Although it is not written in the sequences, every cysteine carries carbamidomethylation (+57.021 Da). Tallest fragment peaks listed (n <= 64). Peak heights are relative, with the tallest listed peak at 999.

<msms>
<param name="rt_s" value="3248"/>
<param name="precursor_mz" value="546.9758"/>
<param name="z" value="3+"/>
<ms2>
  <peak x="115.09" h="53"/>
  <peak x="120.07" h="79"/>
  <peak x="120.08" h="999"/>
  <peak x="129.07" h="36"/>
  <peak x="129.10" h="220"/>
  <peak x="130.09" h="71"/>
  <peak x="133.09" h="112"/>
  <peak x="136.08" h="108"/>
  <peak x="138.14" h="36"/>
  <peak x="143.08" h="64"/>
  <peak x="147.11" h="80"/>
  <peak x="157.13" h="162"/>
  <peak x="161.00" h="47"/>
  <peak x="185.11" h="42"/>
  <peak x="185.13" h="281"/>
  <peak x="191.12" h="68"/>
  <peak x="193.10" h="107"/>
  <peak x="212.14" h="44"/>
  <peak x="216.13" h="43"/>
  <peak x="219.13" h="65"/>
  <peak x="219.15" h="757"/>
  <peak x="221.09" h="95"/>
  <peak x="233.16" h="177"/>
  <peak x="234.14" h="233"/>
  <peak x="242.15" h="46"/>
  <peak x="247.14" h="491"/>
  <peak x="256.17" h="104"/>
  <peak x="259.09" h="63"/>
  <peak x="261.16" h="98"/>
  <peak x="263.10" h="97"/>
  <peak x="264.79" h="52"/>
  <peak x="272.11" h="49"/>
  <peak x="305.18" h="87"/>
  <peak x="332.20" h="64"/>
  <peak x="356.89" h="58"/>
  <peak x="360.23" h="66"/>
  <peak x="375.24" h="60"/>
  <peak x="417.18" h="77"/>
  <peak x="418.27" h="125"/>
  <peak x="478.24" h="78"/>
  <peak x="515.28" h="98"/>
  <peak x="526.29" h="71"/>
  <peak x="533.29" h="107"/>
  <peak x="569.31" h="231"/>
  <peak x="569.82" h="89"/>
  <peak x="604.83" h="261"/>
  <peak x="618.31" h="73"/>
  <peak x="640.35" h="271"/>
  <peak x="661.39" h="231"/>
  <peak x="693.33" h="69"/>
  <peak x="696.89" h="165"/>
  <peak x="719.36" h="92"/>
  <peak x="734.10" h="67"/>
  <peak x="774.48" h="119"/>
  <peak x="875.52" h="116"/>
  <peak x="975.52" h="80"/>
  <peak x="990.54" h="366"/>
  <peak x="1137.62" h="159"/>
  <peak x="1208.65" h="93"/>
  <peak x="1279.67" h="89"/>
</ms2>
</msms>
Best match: VFLAAFDTIKDIASK (very high, 99%)
Modified residues: none
Molecular formula: C77H123N17O22
Precursor mass error: +1.7 ppm
Explained intensity: 78%
Source protein: Cytidylate kinase (ANACAC_01462, B0MD19)
Organism: Anaerostipes caccae
Identified fragments:
ion	m/z
Imm-F	120.08
a2	219.15
b2	247.14
y9	990.54
internal LA	185.13
y12^2+	640.35
y11^2+	604.83
y2	234.14
y10^2+	569.31
y6	661.39
y1-18	129.10
internal FL-28	233.16
y13^2+	696.89
internal LA-28	157.13
y10	1137.62
y4	418.27
y7	774.48
y8	875.52
y5	533.29
internal LAA	256.17
internal FL	261.16
y5-18	515.28
internal FD	263.10
y11	1208.65
y12	1279.67
y3	305.18
y1	147.11
y1-17	130.09
b3	360.23
internal FLA	332.20
internal AA	143.08
internal AA-28	115.09
y2-18	216.13

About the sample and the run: Species listed for the study: Anaerostipes caccae and Pseudoramibacter alactolyticus. Conditions of this sample: material: cells; time: mid-exponential phase. Cleavage enzyme: trypsin. Measured on Q Exactive (HCD).